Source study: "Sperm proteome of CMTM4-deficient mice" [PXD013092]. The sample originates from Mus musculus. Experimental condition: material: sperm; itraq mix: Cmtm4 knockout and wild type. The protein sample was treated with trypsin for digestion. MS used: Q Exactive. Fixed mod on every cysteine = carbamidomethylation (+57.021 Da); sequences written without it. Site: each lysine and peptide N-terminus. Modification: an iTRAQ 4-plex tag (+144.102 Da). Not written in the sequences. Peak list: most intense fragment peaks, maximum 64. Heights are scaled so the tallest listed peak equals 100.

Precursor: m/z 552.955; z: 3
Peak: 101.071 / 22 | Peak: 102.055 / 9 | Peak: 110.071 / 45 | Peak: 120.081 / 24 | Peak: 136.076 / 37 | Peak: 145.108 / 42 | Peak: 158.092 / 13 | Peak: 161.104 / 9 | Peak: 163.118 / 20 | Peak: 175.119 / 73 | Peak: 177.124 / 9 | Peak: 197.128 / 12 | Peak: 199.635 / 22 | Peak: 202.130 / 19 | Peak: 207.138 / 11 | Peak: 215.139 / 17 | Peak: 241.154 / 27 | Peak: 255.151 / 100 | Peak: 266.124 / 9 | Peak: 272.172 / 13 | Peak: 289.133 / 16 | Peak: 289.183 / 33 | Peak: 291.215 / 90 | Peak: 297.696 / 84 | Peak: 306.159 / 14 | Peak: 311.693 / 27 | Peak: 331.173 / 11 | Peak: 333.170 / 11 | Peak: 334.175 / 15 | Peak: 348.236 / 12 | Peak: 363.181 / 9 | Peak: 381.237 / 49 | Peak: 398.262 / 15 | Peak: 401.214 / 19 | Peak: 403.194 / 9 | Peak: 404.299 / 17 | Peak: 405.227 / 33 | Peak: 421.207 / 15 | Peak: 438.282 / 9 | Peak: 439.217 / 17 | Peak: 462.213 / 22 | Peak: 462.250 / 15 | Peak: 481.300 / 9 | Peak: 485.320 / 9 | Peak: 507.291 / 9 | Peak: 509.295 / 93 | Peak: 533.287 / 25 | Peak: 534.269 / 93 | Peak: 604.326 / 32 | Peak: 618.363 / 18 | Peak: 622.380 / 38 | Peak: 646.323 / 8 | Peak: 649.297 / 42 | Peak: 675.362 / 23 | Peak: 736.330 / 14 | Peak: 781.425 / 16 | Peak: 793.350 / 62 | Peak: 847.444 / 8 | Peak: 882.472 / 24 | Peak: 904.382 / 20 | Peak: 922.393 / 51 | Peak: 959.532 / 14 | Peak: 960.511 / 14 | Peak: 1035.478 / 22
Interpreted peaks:
175.12 → y1
306.16 → y2
405.23 → y3
534.27 → y4
649.30 → y5
736.33 → y6
793.35 → y7
922.39 → y8
1035.48 → y9
381.24 → b2
509.30 → b3
255.15 → b3^2
622.38 → b4
311.69 → b4^2
158.09 → y1-NH3
289.13 → y2-NH3
904.38 → y8-H2O
481.30 → a3
266.12 → HQ internal
101.07 → Imm-Q
102.06 → Imm-E
110.07 → Imm-H
145.11 → cleaved tag
Shortlist:
1. VHQILEGSN(deam)EVMR 99%
Modified residues: deamidation on N9
Theoretical neutral mass: 1655.8423 Da
Bond coverage: 11 of 12
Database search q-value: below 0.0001
Protein's organism: Mus musculus
Measured neutral mass: 1655.843 Da